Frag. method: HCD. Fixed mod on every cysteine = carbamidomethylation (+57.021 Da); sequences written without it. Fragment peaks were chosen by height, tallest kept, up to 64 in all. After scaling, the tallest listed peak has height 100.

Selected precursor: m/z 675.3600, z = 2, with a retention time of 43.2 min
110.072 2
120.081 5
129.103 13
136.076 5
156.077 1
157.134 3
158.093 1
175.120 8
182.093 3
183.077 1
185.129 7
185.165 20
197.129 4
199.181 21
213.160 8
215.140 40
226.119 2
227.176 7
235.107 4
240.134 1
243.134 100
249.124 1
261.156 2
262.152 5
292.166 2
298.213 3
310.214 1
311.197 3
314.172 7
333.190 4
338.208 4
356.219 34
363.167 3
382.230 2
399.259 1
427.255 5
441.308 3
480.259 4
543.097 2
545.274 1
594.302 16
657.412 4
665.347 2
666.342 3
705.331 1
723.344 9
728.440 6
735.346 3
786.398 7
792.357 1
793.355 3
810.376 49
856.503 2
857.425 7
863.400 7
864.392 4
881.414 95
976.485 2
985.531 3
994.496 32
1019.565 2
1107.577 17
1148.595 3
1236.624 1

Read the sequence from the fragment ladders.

For precursor m/z 675.3600 and charge 2+: neutral mass 1348.705 Da.

y ions, from the C-terminus, starting at water plus a proton (19.018):
y1 175.120: +156.102 = R
y2 262.152: +87.032 = S
y3 333.190: +71.038 = A
y4 480.259: +147.069 = F
y5 594.302: +114.043 = N
y6 723.344: +129.042 = E
y7 810.376: +87.032 = S
y8 881.414: +71.038 = A
y9 994.496: +113.082 = L/I
y10 1107.577: +113.081 = L/I
y11 1236.624: +129.047 = E
Whole peptide (MH+) minus the last y ion: 113.09 = L/I

Reading from the N-terminal end, the b series starts at a proton (1.007):
b2 243.134: +242.127 = maybe E + L/I, or K + N; order not shown
b3 356.219: +113.085 = L/I

With a calculated mass of 1348.699 Da, LELIASENFASR is the matched peptide. These steps cannot tell L from I.

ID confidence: 0.99
Interpreted peaks:
m/z 243.134: b2
m/z 881.414: y8
m/z 810.376: y7
m/z 215.140: a2
m/z 356.219: b3
m/z 994.496: y9
m/z 199.181: internal LI-CO
m/z 1107.577: y10
m/z 594.302: y5
m/z 723.344: y6
m/z 175.120: y1
m/z 227.176: internal LI
m/z 863.400: y8-H2O
m/z 185.129: internal IA
m/z 427.255: internal ELIA
m/z 262.152: y2
m/z 120.081: imm F
m/z 338.208: b3-H2O
m/z 864.392: y8-NH3
m/z 480.259: y4
m/z 333.190: y3
m/z 157.134: internal IA-CO
m/z 298.213: internal LIA
m/z 793.355: y7-NH3
m/z 976.485: y9-H2O
m/z 158.093: y1-NH3
m/z 1236.624: y11
m/z 705.331: y6-H2O